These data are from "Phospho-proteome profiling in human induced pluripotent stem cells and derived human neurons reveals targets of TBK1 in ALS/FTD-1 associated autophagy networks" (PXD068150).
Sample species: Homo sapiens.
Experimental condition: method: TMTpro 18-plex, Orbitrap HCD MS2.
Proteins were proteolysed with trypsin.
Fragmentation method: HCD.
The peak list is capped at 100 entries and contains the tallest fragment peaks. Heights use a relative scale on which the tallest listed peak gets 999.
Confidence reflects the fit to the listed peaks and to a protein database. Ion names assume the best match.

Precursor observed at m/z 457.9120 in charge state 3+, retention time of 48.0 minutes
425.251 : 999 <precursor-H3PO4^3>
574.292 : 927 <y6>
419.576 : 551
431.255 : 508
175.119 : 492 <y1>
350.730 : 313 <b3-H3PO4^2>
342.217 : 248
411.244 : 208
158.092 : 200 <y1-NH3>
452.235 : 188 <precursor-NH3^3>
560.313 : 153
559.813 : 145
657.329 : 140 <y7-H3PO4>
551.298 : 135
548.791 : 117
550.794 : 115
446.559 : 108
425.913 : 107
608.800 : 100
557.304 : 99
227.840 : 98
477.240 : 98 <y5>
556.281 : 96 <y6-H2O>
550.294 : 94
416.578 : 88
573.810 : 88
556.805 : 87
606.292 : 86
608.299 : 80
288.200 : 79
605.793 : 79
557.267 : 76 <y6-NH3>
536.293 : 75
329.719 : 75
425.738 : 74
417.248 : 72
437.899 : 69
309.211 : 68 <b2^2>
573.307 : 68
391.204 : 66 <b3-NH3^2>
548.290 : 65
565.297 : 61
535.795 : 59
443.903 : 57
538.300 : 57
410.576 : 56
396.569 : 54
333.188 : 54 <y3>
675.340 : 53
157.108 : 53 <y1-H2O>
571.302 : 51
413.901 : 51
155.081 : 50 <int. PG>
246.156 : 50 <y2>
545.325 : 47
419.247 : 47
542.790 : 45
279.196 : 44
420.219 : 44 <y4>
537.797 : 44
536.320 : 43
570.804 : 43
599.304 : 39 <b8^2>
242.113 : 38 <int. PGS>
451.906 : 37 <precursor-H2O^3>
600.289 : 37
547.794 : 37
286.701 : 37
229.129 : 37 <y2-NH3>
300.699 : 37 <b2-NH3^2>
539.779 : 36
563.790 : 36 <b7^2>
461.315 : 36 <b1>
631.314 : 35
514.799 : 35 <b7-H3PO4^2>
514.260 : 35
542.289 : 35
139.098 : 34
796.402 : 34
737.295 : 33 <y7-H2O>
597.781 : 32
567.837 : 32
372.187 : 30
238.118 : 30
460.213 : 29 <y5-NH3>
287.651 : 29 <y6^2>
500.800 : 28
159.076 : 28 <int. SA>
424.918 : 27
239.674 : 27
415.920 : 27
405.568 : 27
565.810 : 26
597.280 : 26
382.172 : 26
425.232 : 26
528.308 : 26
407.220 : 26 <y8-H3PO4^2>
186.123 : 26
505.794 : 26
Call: [TMTpro]-RRT[Phospho]PGSSAR - confident, 99%
Formula: C46[13C]7H96N19[15N]2O19P; Monoisotopic mass: 1370.7105 Da; Matched intensity: 44%; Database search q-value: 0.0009; From protein: PAXIP1-associated glutamate-rich protein 1 (PAGR1, Q9BTK6); Residues: 185-193; Species: Homo sapiens; Residues whose order the peaks leave open: none